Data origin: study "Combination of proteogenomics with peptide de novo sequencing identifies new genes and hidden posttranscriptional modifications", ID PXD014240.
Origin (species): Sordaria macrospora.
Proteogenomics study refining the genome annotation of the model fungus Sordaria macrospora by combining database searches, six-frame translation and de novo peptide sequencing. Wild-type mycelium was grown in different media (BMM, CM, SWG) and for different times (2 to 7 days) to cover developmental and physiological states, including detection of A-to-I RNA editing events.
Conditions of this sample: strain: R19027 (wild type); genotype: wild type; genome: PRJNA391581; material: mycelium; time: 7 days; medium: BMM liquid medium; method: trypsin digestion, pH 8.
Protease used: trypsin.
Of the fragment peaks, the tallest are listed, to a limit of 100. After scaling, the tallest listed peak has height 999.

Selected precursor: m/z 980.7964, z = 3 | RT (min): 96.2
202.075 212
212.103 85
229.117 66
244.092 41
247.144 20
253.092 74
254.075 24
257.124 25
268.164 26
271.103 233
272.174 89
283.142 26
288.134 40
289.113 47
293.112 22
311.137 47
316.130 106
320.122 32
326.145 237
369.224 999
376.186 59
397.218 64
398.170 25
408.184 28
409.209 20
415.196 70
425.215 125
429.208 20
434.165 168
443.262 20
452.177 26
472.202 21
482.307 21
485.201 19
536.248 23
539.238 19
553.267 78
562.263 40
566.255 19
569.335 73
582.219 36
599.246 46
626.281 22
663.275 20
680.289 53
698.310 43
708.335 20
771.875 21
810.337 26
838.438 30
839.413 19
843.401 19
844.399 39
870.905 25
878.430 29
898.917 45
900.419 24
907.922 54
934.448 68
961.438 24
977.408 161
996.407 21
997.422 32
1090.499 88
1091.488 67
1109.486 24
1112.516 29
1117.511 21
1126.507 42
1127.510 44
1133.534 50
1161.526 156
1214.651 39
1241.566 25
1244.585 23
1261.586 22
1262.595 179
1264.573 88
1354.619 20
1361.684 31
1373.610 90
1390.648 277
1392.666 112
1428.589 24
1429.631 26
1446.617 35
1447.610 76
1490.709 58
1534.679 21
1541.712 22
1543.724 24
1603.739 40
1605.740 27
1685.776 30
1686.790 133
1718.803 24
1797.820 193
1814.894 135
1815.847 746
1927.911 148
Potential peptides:
  NSSYFVEWIPNNVQTALC(gsh)SIPPR (good, 90%)
Formula: C129H194N34O41S2; Precursor mass error: +3.1 ppm; Matched intensity: 59%; Cleavages seen: 16 of 22; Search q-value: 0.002; Stretches of unproven order: N1-S3, E7-W8, P10-N11, N12-V13, P22-R23
Assignments:
* 369.224 = y3
* 1390.648 = y10
* 326.145 = internal PNN
* 271.103 = b3-18
* 1797.820 = y14-17
* 1262.595 = y9
* 434.165 = b4-18
* 977.408 = y6
* 1161.526 = y8
* 1927.911 = y15
* 425.215 = internal PNNV
* 1373.610 = y10-17
* 272.174 = y2
* 1090.499 = y7
* 212.103 = internal PN
* 553.267 = internal PNNVQ
* 569.335 = y5
* 415.196 = internal VEW
* 229.117 = internal VE
* 376.186 = internal FVE
* 907.922 = y14^2
* 680.289 = b6-18
* 289.113 = b3
* 311.137 = internal YF
* 599.246 = b5
* 898.917 = y14-18^2
* 1127.510 = b9 iso1
* 698.310 = b6
* 1126.507 = b9
* 562.263 = internal FVEW
* 1603.739 = y12
* 582.219 = b5-17
* 283.142 = internal YF-28
* 452.177 = b4
* 810.337 = b7-17
* 398.170 = internal SYF
* 1109.486 = b9-17
* 1244.585 = y9-18
* 482.307 = y4
* 996.407 = b8-17
* 429.208 = internal EWI
* 247.144 = internal FV
* 485.201 = internal SSYF